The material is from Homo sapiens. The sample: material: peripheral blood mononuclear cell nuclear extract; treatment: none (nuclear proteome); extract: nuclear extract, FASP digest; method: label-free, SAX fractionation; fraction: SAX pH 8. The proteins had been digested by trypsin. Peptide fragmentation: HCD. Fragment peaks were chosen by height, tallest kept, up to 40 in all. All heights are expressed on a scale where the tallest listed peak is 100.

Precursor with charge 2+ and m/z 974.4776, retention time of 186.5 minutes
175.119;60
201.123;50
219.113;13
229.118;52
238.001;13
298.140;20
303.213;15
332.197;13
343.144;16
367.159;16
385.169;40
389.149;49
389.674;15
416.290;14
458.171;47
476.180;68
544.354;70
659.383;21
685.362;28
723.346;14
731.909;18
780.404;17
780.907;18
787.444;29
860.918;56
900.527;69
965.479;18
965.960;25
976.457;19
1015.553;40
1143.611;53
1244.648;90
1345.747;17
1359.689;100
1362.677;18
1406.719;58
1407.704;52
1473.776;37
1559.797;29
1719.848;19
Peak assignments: 175.119 y_1 | 201.123 a_2 | 229.118 b_2 | 303.213 y_2 | 389.149 b_3 | 458.171 b_4-H2O | 476.180 b_4 | 544.354 y_4 | 659.383 y_5 | 780.404 y_13²⁺ | 780.907 y_13²⁺ 13C | 787.444 y_6 | 900.527 y_7 | 965.479 parent-H2O²⁺ | 965.960 parent-NH3²⁺ | 1015.553 y_8 | 1143.611 y_9 | 1244.648 y_10 | 1359.689 y_11 | 1559.797 y_13 | 1719.848 y_14
ID: DLC[Carbamidomethyl]SLDTQDLQDQLKR (very strong, 99%)
Elemental formula: C79H134N24O31S; Calculated monoisotopic mass: 1946.9368 Da; Intensity explained: 66%; Protein's organism: Homo sapiens; Observed mass: 1946.941 Da